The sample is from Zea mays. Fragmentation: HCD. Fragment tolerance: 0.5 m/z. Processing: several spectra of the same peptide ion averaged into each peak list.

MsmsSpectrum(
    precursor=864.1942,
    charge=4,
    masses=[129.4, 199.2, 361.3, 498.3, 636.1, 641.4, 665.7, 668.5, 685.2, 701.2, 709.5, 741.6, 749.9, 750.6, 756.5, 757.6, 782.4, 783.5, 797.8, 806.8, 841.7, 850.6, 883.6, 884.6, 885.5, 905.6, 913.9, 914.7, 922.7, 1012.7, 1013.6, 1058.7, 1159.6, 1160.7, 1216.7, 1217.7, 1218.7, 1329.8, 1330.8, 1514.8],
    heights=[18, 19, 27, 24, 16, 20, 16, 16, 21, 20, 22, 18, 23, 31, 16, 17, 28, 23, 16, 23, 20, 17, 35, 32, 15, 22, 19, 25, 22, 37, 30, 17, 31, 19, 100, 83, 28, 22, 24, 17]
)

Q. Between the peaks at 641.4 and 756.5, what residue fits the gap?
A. The match is aspartate (D): gap 115.1, residue mass 115.0.

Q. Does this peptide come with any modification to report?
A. No, nothing to report.

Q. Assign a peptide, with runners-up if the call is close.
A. TPENQADKPGFLSLISQINALGFETNGLHWR
Conf.: 99%
Close rivals: none found

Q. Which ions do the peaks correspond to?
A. 361.3 = y2 | 498.3 = y3 | 668.5 = y5 | 782.4 = y6 | 883.6 = y7 | 1012.7 = y8 | 1159.6 = y9 | 1216.7 = y10 | 1329.8 = y11 | 665.7 = y11^2 | 701.2 = y12^2 | 1514.8 = y13 | 199.2 = b2 | 641.4 = b6 | 756.5 = b7 | 749.9 = b14^2 | 806.8 = b15^2 | 797.8 = b15-H2O^2 | 913.9 = b17^2 or y16-NH3^2 | 1013.6 = y8 M+1 | 1160.7 = y9 M+1 | 1217.7 = y10 M+1